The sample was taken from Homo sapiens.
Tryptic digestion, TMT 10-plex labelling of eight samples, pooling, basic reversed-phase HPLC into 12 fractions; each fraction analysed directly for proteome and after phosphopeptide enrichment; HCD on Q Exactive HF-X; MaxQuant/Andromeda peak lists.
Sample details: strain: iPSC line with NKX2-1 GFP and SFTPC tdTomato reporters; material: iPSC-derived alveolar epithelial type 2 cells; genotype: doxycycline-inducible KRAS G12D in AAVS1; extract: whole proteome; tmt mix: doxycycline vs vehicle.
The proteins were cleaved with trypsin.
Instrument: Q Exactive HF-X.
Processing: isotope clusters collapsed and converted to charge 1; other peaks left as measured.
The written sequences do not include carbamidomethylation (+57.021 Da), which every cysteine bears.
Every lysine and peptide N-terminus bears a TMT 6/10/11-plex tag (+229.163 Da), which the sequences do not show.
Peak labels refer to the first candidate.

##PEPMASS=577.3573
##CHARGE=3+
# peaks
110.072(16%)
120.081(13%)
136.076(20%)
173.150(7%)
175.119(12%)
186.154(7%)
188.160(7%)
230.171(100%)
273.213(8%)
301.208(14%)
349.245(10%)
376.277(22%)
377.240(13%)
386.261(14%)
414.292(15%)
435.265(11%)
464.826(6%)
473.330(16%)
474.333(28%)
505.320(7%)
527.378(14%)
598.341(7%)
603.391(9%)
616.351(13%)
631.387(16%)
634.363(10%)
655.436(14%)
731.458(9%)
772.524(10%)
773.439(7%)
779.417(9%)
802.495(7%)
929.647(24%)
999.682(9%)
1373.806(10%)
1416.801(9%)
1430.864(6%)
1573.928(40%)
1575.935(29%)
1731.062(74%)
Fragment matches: 376.277 = y1 +K; 505.320 = y2 +E; 634.363 = y3 +E; 301.208 = b1 +A; 414.292 = b2 +I; 527.378 = b3 +L; 655.436 = b4 +Q; 616.351 = y3-H2O; 773.439 = y4-NH3; 273.213 = a1; 230.171 = cleaved tag
Likeliest peptide: AILQATLREEK
Probability correct: 0.99
PTMs: only the fixed ones; Calculated monoisotopic mass: 1729.0504 Da; Share of listed intensity explained: 33%; Bonds covered: 7 of 10; Protein match: Aminoacyl tRNA synthase complex-interacting multifunctional protein 1 (AIMP1, Q12904); Taxon: Homo sapiens; Residues the ladder does not order: A5-R8